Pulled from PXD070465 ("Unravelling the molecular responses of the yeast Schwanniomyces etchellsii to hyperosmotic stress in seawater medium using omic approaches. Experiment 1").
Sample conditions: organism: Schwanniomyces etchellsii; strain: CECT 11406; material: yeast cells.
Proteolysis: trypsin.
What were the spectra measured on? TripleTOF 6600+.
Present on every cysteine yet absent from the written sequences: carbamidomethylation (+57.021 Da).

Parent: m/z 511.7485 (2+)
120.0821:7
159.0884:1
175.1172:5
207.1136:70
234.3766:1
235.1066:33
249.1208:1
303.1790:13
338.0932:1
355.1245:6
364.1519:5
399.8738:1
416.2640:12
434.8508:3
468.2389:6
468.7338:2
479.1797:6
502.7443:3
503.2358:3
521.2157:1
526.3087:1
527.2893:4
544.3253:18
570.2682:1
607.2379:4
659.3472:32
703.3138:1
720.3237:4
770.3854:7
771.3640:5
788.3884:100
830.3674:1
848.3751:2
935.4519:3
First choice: SFEDQLQR, probability 99%
Formula: C43H67N13O16
Monoisotopic mass: 1021.4829 Da
Mass error: -0.4 ppm
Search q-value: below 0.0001
Neutral mass: 1021.482 Da
Order not shown by the fragments: none
Peak labels: immonium F (120.08), y1 (175.12), a2 (207.11), b2 (235.11), y2 (303.18), b3 (364.15), y3 (416.26), y7++ (468.24), b4 (479.18), parent-H2O++ (502.74), parent-NH3++ (503.24), y4-H2O (526.31), y4-NH3 (527.29), y4 (544.33), b5 (607.24), y5 (659.35), b6 (720.32), y6-H2O (770.39), y6-NH3 (771.36), y6 (788.39), b7-H2O (830.37), b7 (848.38), y7 (935.45)